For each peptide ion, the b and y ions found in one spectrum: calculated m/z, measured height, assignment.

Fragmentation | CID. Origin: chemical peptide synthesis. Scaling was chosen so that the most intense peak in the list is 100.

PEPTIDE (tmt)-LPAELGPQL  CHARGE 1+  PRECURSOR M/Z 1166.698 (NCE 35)
343.254 [12.0] <b1>
357.213 [6.0] <y3>
414.235 [6.0] <y4>
440.307 [4.0] <b2>
511.344 [12.0] <b3>
527.319 [7.0] <y5>
640.387 [81.0] <b4>
656.361 [3.0] <y6>
753.471 [78.0] <b5>
810.492 [78.0] <b6>
824.451 [100.0] <y8>
907.545 [3.0] <b7>
1035.604 [44.0] <b8>

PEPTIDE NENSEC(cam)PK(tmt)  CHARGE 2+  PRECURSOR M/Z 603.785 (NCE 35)
244.093 [9.0] <b2>
358.136 [3.0] <b3>
376.276 [15.0] <y1>
381.704 [1.0] <y4^2>
425.221 [2.0] <y5^2>
445.168 [5.0] <b4>
473.328 [100.0] <y2>
482.242 [15.0] <y6^2>
546.763 [8.0] <y7^2>
574.210 [23.0] <b5>
633.359 [49.0] <y3>
734.241 [24.0] <b6>
762.402 [14.0] <y4>
831.294 [2.0] <b7>
849.434 [12.0] <y5>
963.477 [10.0] <y6>

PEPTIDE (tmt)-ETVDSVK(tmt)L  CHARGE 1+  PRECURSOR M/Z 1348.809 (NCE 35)
460.260 [4.0] <b2>
489.360 [18.0] <y2>
559.329 [5.0] <b3>
588.428 [6.0] <y3>
674.356 [54.0] <b4>
675.460 [75.0] <y4>
761.388 [20.0] <b5>
790.487 [13.0] <y5>
860.456 [24.0] <b6>
889.556 [5.0] <y6>
990.603 [30.0] <y7>
1217.714 [100.0] <b7>

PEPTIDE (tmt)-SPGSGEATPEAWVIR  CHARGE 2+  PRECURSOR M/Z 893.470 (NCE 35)
288.203 [1.0] <y2>
317.202 [28.0] <b1>
387.271 [3.0] <y3>
414.255 [1.0] <b2>
471.276 [6.0] <b3>
521.788 [2.0] <y9^2>
558.308 [6.0] <b4>
573.351 [6.0] <y4>
586.309 [1.0] <y10^2>
615.330 [8.0] <b5>
644.388 [48.0] <y5>
686.846 [1.0] <y13^2>
735.373 [33.0] <y14^2>
744.373 [26.0] <b6>
773.430 [3.0] <y6>
815.410 [19.0] <b7>
870.483 [53.0] <y7>
916.457 [35.0] <b8>
971.531 [18.0] <y8>
1042.568 [35.0] <y9>
1142.553 [27.0] <b10>
1171.611 [7.0] <y10>
1213.590 [16.0] <b11>
1228.632 [13.0] <y11>
1315.664 [7.0] <y12>
1372.686 [10.0] <y13>
1399.669 [7.0] <b12>
1469.738 [100.0] <y14>
1498.738 [7.0] <b13>
1611.822 [13.0] <b14>

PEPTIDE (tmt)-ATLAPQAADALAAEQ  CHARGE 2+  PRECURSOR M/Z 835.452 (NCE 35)
276.119 [10.0] <y2>
301.207 [3.3] <b1>
347.156 [16.7] <y3>
402.255 [6.7] <b2>
418.193 [23.3] <y4>
515.339 [26.7] <b3>
531.277 [13.3] <y5>
586.376 [100.0] <b4>
602.314 [6.7] <y6>
717.341 [16.7] <y7>
788.378 [6.7] <y8>
811.488 [10.0] <b6>
859.416 [3.3] <y9>
882.525 [16.7] <b7>
953.562 [33.3] <b8>
1068.589 [16.7] <b9>
1084.527 [73.3] <y11>
1139.626 [33.3] <b10>
1155.564 [23.3] <y12>
1252.710 [70.0] <b11>
1323.747 [53.3] <b12>
1369.696 [3.3] <y14>
1394.784 [53.3] <b13>
1523.827 [10.0] <b14>

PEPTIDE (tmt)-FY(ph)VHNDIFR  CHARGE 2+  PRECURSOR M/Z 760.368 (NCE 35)
322.187 [9.0] <y2>
377.239 [21.0] <b1>
401.204 [3.0] <y6^2>
428.701 [6.0] <b4^2>
435.271 [86.0] <y3>
485.723 [4.0] <b5^2>
543.236 [50.0] <b6^2>
550.298 [16.0] <y4>
572.253 [4.0] <y8^2>
599.778 [23.0] <b7^2>
620.268 [13.0] <b2>
664.341 [25.0] <y5>
673.313 [22.0] <b8^2>
719.337 [52.0] <b3>
801.400 [24.0] <y6>
856.396 [21.0] <b4>
900.469 [15.0] <y7>
970.439 [18.0] <b5>
1085.465 [100.0] <b6>
1143.498 [35.0] <y8>
1198.550 [12.0] <b7>
1345.618 [23.0] <b8>

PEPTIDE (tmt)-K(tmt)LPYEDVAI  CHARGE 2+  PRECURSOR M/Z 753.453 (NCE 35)
480.818 [3.0] <b4^2>
545.339 [6.0] <b5^2>
546.277 [3.0] <y5>
587.428 [5.0] <b1>
602.853 [100.0] <b6^2>
652.387 [59.0] <b7^2>
687.905 [63.0] <b8^2>
700.512 [6.0] <b2>
806.393 [2.0] <y7>
919.477 [2.0] <y8>
1089.671 [1.0] <b5>
1204.698 [1.0] <b6>

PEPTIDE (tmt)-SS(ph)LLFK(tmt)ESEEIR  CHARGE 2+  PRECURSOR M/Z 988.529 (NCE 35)
288.203 [36.0] <y2>
317.202 [10.0] <b1>
381.685 [3.0] <y6^2>
417.246 [35.0] <y3>
484.201 [5.0] <b2>
546.288 [24.0] <y4>
560.314 [5.0] <y7^2>
597.285 [10.0] <b3>
607.851 [4.0] <b6^2>
633.320 [100.0] <y5>
633.848 [31.0] <y8^2>
672.372 [16.0] <b7^2>
690.390 [17.0] <y9^2>
710.369 [27.0] <b4>
715.888 [9.0] <b8^2>
746.932 [28.0] <y10^2>
762.363 [46.0] <y6>
780.410 [10.0] <b9^2>
830.431 [58.0] <y11^2>
844.931 [37.0] <b10^2>
857.437 [43.0] <b5>
901.473 [34.0] <b11^2>
1119.621 [53.0] <y7>
1214.695 [17.0] <b6>
1266.689 [75.0] <y8>
1343.738 [37.0] <b7>
1379.773 [50.0] <y9>
1430.770 [1.0] <b8>
1492.857 [51.0] <y10>
1559.812 [16.0] <b9>
1659.856 [5.0] <y11>
1688.855 [34.0] <b10>
1801.939 [30.0] <b11>

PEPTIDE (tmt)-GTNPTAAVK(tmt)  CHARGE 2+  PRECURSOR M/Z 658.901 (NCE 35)
287.192 [10.0] <b1>
359.737 [3.0] <y5^2>
376.276 [61.0] <y1>
388.239 [18.0] <b2>
408.263 [1.0] <y6^2>
475.344 [34.0] <y2>
502.282 [85.0] <b3>
546.381 [36.0] <y3>
599.335 [7.0] <b4>
617.418 [27.0] <y4>
700.383 [17.0] <b5>
718.466 [12.0] <y5>
771.420 [29.0] <b6>
815.519 [100.0] <y6>
842.457 [40.0] <b7>
929.562 [19.0] <y7>
941.525 [36.0] <b8>
1030.609 [7.0] <y8>